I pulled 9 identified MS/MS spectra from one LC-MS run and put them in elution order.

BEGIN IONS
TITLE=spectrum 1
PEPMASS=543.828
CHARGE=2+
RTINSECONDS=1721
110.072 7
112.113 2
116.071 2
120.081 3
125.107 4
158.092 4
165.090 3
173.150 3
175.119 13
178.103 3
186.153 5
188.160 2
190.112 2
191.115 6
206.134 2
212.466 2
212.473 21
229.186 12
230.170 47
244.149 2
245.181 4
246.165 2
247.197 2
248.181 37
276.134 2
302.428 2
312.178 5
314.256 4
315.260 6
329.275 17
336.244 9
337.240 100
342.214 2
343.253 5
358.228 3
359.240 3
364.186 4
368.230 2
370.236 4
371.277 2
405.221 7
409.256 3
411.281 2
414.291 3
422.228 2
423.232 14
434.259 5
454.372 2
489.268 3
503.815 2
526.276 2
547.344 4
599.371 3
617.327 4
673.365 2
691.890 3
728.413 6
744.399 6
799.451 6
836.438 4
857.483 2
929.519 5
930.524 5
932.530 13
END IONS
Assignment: [+229.1629]-IAQGEALR, 90%
Intensity explained: 23% | Taxon: Synechococcus elongatus
Assignments: y1-NH3 (158.092) | y1 (175.119) | whole tag (230.170) | a1 (315.260) | y3-NH3 (342.214) | b1 (343.253) | y3 (359.240) | y7-NH3++ (364.186) | b2 (414.291) | b4 (599.371) | y6 (673.365) | b5 (728.413) | y7 (744.399) | b6 (799.451)

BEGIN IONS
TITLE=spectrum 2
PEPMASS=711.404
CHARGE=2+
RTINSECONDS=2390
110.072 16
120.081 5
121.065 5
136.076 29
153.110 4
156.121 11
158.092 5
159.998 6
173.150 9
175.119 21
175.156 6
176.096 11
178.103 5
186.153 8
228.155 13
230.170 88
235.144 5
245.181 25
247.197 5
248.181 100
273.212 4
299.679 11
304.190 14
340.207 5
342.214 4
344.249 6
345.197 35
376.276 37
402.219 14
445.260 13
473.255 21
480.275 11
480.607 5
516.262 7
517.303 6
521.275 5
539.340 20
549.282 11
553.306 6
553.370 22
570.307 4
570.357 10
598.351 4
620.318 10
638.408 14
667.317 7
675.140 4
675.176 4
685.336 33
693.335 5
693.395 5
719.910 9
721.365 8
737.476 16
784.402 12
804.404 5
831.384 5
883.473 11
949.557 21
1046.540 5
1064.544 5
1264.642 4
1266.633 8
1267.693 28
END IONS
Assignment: [+229.1629]-DQPDVVYK[+229.1629], 99%
Intensity explained: 41% | Taxon: Synechococcus elongatus
Assignments: imm(Y) (136.076) | whole tag (230.170) | b1 (345.197) | y1 (376.276) | a2 (445.260) | b2 (473.255) | y2 (539.340) | b3 (570.307) | y3 (638.408) | b4 (685.336) | y4 (737.476) | b5 (784.402) | b6 (883.473) | y6 (949.557) | b7 (1046.540)

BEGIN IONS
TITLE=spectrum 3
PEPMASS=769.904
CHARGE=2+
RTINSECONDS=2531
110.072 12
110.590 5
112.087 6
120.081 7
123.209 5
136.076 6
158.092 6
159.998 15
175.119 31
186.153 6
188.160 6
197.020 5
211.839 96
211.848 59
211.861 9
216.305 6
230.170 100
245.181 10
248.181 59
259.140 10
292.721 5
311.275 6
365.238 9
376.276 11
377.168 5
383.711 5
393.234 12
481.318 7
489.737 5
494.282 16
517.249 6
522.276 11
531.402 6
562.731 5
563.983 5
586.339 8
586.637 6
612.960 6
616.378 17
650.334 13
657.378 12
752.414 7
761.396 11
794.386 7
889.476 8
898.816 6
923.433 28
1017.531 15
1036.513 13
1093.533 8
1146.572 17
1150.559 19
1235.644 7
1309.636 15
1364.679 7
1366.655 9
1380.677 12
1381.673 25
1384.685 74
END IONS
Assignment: [+229.1629]-YEQSGELGGLTR, 99%
Intensity explained: 40%
Assignments: imm(R-NH3) (112.087) | imm(Y) (136.076) | y1-NH3 (158.092) | y1 (175.119) | whole tag (230.170) | y2-NH3 (259.140) | a1 (365.238) | b1 (393.234) | a2 (494.282) | b2 (522.276) | y6 (616.378) | b3 (650.334) | prec-NH3++ (761.396) | b5 (794.386) | y9 (889.476) | b6 (923.433) | y10 (1017.531) | b7 (1036.513) | b8 (1093.533) | y11 (1146.572) | b9 (1150.559) | b11 (1364.679)

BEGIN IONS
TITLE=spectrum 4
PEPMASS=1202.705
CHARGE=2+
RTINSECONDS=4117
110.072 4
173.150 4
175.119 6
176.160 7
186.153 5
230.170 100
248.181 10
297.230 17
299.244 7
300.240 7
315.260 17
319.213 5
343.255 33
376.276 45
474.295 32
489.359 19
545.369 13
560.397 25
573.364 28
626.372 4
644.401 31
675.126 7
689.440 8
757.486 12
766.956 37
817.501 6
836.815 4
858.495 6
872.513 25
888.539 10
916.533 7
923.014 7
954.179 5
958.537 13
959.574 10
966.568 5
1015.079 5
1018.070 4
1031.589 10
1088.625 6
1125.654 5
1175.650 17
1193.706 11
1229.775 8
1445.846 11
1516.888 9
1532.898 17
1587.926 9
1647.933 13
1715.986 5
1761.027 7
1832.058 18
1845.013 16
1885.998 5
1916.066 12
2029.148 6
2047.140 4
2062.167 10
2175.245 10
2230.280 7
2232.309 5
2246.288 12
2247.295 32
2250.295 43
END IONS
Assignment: [+229.1629]-IMVAIDK[+229.1629]SEAAQEALK[+229.1629], 99%
Intensity explained: 75%
Assignments: whole tag (230.170) | a1 (315.260) | b1 (343.255) | y1 (376.276) | b2 (474.295) | y2 (489.359) | a3 (545.369) | y3 (560.397) | b3 (573.364) | b4 (644.401) | y4 (689.440) | b5 (757.486) | y10++ (766.956) | y5 (817.501) | b12++ (858.495) | b6 (872.513) | y6 (888.539) | y13++ (916.533) | b13++ (923.014) | b14++ (958.537) | y7 (959.574) | b15++ (1015.079) | y15++ (1031.589) | y8 (1088.625) | y9 (1175.650) | prec-H2O++ (1193.706) | b7 (1229.775) | b9 (1445.846) | b10 (1516.888) | y10 (1532.898) | b11 (1587.926) | y11 (1647.933) | b12 (1715.986) | y12 (1761.027) | y13 (1832.058) | b13 (1845.013) | b14 (1916.066) | b15 (2029.148) | y15 (2062.167)

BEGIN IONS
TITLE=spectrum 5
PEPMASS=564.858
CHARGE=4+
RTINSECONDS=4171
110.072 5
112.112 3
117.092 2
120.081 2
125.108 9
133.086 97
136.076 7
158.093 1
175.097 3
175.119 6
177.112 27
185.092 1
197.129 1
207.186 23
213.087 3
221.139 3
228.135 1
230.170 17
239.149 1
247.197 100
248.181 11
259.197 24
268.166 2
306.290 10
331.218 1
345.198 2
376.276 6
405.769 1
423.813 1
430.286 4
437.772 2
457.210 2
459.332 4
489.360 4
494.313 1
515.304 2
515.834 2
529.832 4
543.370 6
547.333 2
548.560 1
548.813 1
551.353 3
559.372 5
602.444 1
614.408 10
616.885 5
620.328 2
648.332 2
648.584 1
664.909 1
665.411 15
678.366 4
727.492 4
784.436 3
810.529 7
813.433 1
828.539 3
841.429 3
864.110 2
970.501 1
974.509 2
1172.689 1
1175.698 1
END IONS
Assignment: [+229.1629]-TVIALTVPDAEALK[+229.1629]K[+229.1629], 90%
Intensity explained: 18%
Assignments: whole tag (230.170) | b1 (331.218) | y1 (376.276) | y3++ (423.813) | b2 (430.286) | y4++ (459.332) | b3 (543.370) | y6++ (559.372) | b4 (614.408) | y7++ (616.885) | y8++ (665.411) | b5 (727.492) | b6-H2O (810.529) | b6 (828.539)

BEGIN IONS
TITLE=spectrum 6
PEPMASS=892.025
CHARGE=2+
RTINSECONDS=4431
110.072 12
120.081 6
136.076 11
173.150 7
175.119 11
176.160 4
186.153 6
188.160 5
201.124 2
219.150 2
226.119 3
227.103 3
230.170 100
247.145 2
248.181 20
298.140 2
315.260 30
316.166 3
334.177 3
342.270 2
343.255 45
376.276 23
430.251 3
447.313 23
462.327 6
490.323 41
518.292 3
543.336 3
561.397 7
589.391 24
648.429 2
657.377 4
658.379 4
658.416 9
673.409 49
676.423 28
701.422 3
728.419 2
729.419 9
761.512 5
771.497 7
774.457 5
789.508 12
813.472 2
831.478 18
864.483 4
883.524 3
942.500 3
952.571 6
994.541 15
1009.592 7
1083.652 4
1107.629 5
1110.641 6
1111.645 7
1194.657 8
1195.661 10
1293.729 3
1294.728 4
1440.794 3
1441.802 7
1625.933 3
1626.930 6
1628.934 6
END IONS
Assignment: [+229.1629]-IFVSIYGTPEAK[+229.1629], 99%
Intensity explained: 79% | Taxon: Synechococcus elongatus
Assignments: imm(F) (120.081) | imm(Y) (136.076) | internal SI (201.124) | internal FV-CO (219.150) | internal PE (227.103) | whole tag (230.170) | internal FV (247.145) | internal PEA (298.140) | a1 (315.260) | internal FVS-H2O (316.166) | internal FVS (334.177) | b1 (343.255) | y1 (376.276) | y2 (447.313) | a2 (462.327) | b2 (490.323) | a3 (561.397) | b3 (589.391) | a4 (648.429) | b4-H2O (658.416) | y4 (673.409) | b4 (676.423) | a5 (761.512) | b5-H2O (771.497) | y5 (774.457) | b5 (789.508) | y6-H2O (813.472) | y6 (831.478) | b6 (952.571) | y7 (994.541) | b7 (1009.592) | y8 (1107.629) | b8 (1110.641) | b8 isotope (1111.645) | y9 (1194.657) | y9 isotope (1195.661) | y10 (1293.729) | y11 (1440.794)

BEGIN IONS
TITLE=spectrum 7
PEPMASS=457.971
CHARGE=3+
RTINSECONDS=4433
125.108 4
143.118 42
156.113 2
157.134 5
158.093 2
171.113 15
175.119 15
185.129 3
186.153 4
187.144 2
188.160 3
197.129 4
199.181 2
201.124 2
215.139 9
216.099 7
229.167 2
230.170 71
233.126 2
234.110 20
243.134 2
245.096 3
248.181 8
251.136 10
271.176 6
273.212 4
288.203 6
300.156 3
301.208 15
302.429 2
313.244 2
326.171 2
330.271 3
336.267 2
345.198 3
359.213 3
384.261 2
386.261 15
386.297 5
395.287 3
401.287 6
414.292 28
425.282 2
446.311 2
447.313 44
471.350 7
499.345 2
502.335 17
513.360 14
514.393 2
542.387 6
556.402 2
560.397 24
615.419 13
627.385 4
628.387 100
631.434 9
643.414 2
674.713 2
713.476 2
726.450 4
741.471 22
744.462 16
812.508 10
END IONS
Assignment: [+229.1629]-AIVDLALK[+229.1629]A, 99%
Intensity explained: 57% | Taxon: Synechococcus elongatus
Assignments: internal LA-CO (157.134) | internal LA (185.129) | whole tag (230.170) | a1 (273.212) | internal DLA (300.156) | b1 (301.208) | a2 (386.297) | b2 (414.292) | y2 (447.313) | internal LK[+229.1629] (471.350) | b3 (513.360) | y3-H2O (542.387) | y3 (560.397) | b4 (628.387) | y4 (631.434) | a5 (713.476) | b5 (741.471) | b6 (812.508)

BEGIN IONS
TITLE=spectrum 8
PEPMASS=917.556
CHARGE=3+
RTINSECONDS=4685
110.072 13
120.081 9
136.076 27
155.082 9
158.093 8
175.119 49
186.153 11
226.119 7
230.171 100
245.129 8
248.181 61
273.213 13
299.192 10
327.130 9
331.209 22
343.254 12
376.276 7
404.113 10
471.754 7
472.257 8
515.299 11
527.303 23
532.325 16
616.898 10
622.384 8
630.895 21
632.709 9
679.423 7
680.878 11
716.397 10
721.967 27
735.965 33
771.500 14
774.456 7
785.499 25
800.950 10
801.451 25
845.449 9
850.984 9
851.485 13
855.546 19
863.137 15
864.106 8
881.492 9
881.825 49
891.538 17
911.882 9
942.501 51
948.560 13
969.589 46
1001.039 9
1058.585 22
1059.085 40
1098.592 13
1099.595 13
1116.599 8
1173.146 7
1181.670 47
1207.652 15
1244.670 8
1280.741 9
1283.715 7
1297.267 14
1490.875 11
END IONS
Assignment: [+229.1629]-IRFEAGK[+229.1629]PIVPDNPIIPFIR, 90%
Intensity explained: 41%
Assignments: imm(F) (120.081) | y1-NH3 (158.093) | y1 (175.119) | whole tag (230.171) | internal PDN (327.130) | b1 (343.254) | y4-NH3 (515.299) | y4 (532.325) | b7-NH3++ (622.384) | b7++ (630.895) | b8++ (679.423) | b9++ (735.965) | b10++ (785.499) | y7 (855.546) | b12++ (891.538) | prec-NH3+++ (911.882) | b13++ (948.560) | y8 (969.589) | y10 (1181.670) | y11 (1280.741) | y13 (1490.875)

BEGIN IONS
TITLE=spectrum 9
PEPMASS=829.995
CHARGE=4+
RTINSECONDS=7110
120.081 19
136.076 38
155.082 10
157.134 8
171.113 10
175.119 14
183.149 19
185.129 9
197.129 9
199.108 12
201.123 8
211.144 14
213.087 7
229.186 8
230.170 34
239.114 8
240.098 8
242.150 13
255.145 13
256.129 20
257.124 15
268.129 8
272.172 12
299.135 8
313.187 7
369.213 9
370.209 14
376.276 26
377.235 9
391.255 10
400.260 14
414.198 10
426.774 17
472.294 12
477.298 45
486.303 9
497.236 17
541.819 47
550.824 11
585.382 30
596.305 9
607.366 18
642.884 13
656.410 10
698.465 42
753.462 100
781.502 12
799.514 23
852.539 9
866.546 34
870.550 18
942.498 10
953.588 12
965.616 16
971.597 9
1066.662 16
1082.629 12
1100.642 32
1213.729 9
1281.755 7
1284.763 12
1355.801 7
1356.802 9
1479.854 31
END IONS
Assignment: [+229.1629]-ELLLTATELAALQQIPTSQTVLPLASLPR, 90%
Intensity explained: 64% | Taxon: Synechococcus elongatus
Assignments: internal LA-CO (157.134) | internal PT-CO (171.113) | y1 (175.119) | internal IP-CO (183.149) | internal LA (185.129) | internal PT (199.108) | internal TV (201.123) | internal IP (211.144) | whole tag (230.170) | internal LQ (242.150) | y2-NH3 (255.145) | internal QQ (257.124) | y2 (272.172) | internal ALQ (313.187) | internal PLAS (369.213) | internal LQQ (370.209) | y7++ (377.235) | internal PTSQ (414.198) | b2 (472.294) | b3 (585.382) | y6 (656.410) | b4 (698.465) | y7 (753.462) | b5-H2O (781.502) | b5 (799.514) | b6-H2O (852.539) | y8 (866.546) | b6 (870.550) | b7-H2O (953.588) | y9 (965.616) | b7 (971.597) | y10 (1066.662) | b8-H2O (1082.629) | b8 (1100.642) | b9 (1213.729) | y12 (1281.755) | b10 (1284.763) | b11 (1355.801) | b11 isotope (1356.802) | y14 (1479.854)

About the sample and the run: Sample: Synechococcus elongatus PCC 7942 = FACHB-805. The study installs and optimizes an orthogonal degron system for inducible, controlled protein degradation in the cyanobacterium Synechococcus elongatus PCC 7942. Proteome-wide effects were assessed by TMT-labelled quantitative proteomics comparing uninduced cultures with cultures induced for 2 h and 4 h, three replicates each, all multiplexed in one run. Sample details: strain: PCC 7942; method: TMT labelling, nanoLC-MS/MS Q Exactive HF-X, HCD DDA; mixed conditions: uninduced, 2 h induced, 4 h induced degron system (3 replicates each). The digesting enzyme was trypsin.